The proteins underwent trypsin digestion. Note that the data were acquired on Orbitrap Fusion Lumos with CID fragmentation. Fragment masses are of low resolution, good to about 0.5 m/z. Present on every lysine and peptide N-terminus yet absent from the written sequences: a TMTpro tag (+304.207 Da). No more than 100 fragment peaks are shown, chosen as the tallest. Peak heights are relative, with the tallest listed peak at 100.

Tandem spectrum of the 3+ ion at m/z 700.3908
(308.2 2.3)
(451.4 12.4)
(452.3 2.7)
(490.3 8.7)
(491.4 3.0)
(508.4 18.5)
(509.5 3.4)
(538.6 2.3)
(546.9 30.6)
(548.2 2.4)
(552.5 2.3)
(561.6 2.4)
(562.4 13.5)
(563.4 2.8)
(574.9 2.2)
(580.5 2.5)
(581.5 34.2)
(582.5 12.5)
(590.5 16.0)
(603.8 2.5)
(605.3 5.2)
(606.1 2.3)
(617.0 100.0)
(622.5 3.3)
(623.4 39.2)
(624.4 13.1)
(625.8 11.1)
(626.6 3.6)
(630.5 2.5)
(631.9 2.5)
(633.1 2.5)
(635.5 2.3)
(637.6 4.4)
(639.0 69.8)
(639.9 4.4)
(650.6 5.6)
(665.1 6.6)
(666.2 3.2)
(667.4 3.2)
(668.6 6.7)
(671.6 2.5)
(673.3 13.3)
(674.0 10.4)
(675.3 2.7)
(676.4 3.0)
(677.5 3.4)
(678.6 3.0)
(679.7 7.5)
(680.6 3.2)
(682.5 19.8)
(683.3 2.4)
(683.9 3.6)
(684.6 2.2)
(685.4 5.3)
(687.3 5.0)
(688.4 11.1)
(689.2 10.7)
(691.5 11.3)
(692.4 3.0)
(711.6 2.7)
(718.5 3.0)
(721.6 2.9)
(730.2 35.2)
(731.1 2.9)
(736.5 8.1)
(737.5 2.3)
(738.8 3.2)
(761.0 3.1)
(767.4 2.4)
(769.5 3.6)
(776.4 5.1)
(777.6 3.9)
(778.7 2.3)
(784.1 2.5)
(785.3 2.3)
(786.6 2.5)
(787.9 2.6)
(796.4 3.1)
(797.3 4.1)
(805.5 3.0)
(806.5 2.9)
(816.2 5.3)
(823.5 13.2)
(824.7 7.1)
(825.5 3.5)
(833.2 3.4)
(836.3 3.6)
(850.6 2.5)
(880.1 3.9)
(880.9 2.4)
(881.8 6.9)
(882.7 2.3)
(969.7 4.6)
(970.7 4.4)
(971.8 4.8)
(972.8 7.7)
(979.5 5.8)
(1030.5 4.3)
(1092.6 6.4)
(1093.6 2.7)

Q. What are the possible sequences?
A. {"SVAPFDQNLSIDGK": "almost certain, 99%"}

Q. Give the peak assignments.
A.
451.4 → y1
508.4 → y2
623.4 → y3
736.5 → y4
823.5 → y5
562.4 → b3
639.0 → b9^2
682.5 → b10^2
490.3 → y2-H2O
718.5 → y4-H2O
673.3 → b10-H2O^2
730.2 → b11-H2O^2
452.3 → y1 iso1
509.5 → y2 iso1
563.4 → b3 iso1
624.4 → y3 iso1
737.5 → y4 iso1

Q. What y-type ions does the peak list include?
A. y1, y2, y3, y4 and y5.

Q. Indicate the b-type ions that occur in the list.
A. b3, b9 and b10.

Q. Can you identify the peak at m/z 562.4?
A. The ion b3 accounts for m/z 562.4: the first 3 residues (SVA), charge 1+.